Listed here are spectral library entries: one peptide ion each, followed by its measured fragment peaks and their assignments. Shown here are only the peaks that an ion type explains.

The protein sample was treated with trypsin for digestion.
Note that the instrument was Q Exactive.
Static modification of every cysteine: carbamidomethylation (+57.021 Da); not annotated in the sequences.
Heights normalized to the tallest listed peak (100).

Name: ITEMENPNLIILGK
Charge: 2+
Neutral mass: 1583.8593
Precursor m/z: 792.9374
|m/z|rel. int. [%]|label|
|---|---|---|
|129.103|48.2|y1-H2O|
|147.113|38.1|y1|
|187.144|53.2|a2|
|197.129|100.0|b2-H2O|
|204.135|80.9|y2|
|212.103|16.5|NP internal|
|215.140|28.4|b2|
|231.098|33.4|TE internal|
|233.096|21.8|EM-CO internal|
|261.090|20.0|EM internal|
|317.218|52.4|y3|
|325.187|20.4|PNL internal|
|326.171|52.5|b3-H2O|
|344.182|25.2|b3|
|430.303|48.7|y4|
|438.271|24.1|PNLI internal|
|543.387|18.5|y5|
|551.356|29.1|PNLII internal|
|867.567|65.2|y8|
|981.612|26.0|y9|
|1110.650|21.7|y10|
|1241.687|18.5|y11|
$$$$
ID confidence: 99%

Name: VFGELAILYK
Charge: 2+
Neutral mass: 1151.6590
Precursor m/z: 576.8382
|m/z|rel. int. [%]|label|
|---|---|---|
|84.045|5.3|imm. E-H2O|
|84.082|8.9|imm. K-NH3|
|86.097|32.6|imm. L/I|
|102.056|4.9|imm. E|
|120.081|100.0|imm. F|
|129.102|8.6|y1-H2O|
|130.087|5.6|y1-NH3|
|136.076|13.8|imm. Y|
|147.113|11.1|y1|
|177.102|2.3|FG-CO internal|
|185.128|2.3|LA internal|
|205.098|2.5|FG internal|
|219.149|47.3|a2|
|243.134|2.7|EL internal|
|247.144|9.5|b2|
|249.160|2.3|LY-CO internal|
|277.155|1.9|LY internal|
|298.212|2.3|LAI internal|
|300.156|8.9|GEL internal|
|304.166|2.9|b3|
|310.176|8.3|y2|
|334.140|2.9|FGE internal|
|371.193|9.2|GELA internal|
|423.261|9.5|y3|
|607.383|2.9|y5|
|720.463|3.9|y6|
|906.530|21.5|y8|
|1053.600|5.5|y9|
$$$$
ID confidence: 99%

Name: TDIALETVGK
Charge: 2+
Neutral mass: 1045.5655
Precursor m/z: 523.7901
|m/z|rel. int. [%]|label|
|---|---|---|
|74.061|14.8|a1|
|84.045|3.5|imm. E-H2O|
|84.081|5.3|imm. K-NH3|
|86.097|100.0|imm. L/I|
|129.102|6.6|y1-H2O|
|130.086|2.3|y1-NH3|
|147.113|4.5|y1|
|157.134|8.4|IA-CO internal|
|185.129|11.6|IA internal|
|186.124|3.0|y2-H2O|
|189.087|20.2|a2|
|201.123|18.7|TV internal|
|204.134|16.3|y2|
|217.082|43.1|b2|
|229.118|5.6|DI internal|
|243.134|2.9|LE internal|
|302.171|2.7|a3|
|303.203|10.4|y3|
|312.155|4.2|b3-H2O|
|314.171|2.8|ALE internal|
|326.171|3.3|LET-H2O internal|
|330.166|11.4|b3|
|344.182|2.6|LET internal|
|401.203|3.2|b4|
|404.250|13.6|y4|
|415.218|4.0|ALET internal|
|496.277|5.0|b5-H2O|
|533.293|9.2|y5|
|646.377|20.0|y6|
|717.414|32.6|y7|
|830.498|10.2|y8|
|945.524|2.7|y9|
$$$$
ID confidence: 99%

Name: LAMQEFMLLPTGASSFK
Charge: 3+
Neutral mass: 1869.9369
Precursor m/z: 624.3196
|m/z|rel. int. [%]|label|
|---|---|---|
|129.102|20.0|y1-H2O|
|130.086|4.6|y1-NH3|
|147.113|6.5|y1|
|171.113|20.8|PT-CO internal|
|185.129|6.1|b2|
|199.108|14.4|PT internal|
|258.108|5.7|QE internal|
|277.118|4.7|EF internal|
|294.181|6.6|y2|
|327.166|4.7|PTGA internal|
|381.213|4.3|y3|
|468.245|5.0|y4|
|596.305|23.5|y6|
|697.352|26.0|y7|
|720.338|15.4|b6|
|776.391|4.8|y8-H2O|
|794.404|100.0|y8|
|851.379|18.9|b7|
$$$$
ID confidence: 99%

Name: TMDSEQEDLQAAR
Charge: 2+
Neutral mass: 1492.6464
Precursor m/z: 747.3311
|m/z|rel. int. [%]|label|
|---|---|---|
|104.053|9.0|imm. M|
|175.119|17.5|y1|
|203.066|5.3|DS internal|
|205.101|100.0|a2|
|233.096|32.2|b2|
|246.156|11.8|y2|
|247.075|5.4|MD internal|
|314.098|5.9|DSE-H2O internal|
|317.193|27.6|y3|
|332.109|5.2|DSE internal|
|334.106|3.3|MDS internal|
|348.122|29.9|b3|
|417.144|5.2|b4-H2O|
|435.155|5.0|b4|
|445.252|20.9|y4|
|558.336|28.6|y5|
|673.364|24.3|y6|
|802.405|34.0|y7|
|930.464|46.2|y8|
|1041.498|3.4|y9-H2O|
|1059.505|16.5|y9|
|1146.541|24.8|y10|
|1243.553|4.1|y11-H2O|
|1244.546|4.2|y11-NH3|
|1261.566|55.0|y11|
$$$$
ID confidence: 99%

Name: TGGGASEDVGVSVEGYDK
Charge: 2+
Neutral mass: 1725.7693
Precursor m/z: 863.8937
|m/z|rel. int. [%]|label|
|---|---|---|
|129.103|43.5|y1-H2O|
|130.087|11.5|y1-NH3|
|147.113|29.8|y1|
|159.077|14.5|b2|
|198.088|10.2|b3-H2O|
|216.098|13.2|b3|
|255.109|31.9|b4-H2O|
|262.140|12.6|y2|
|273.119|11.2|b4|
|316.162|28.3|a5|
|326.146|28.4|b5-H2O|
|332.109|12.3|SED internal|
|344.156|23.2|b5|
|482.225|62.7|y4|
|611.268|48.0|y5|
|710.335|11.6|y6|
|797.369|51.2|y7|
|896.438|11.2|y8|
|953.457|100.0|y9|
|1052.526|30.1|y10|
|1167.551|37.1|y11|
|1296.594|9.6|y12|
|1383.623|25.6|y13|
|1384.625|33.9|y13 isotope|
|1454.676|10.4|y14|
$$$$
ID confidence: 99%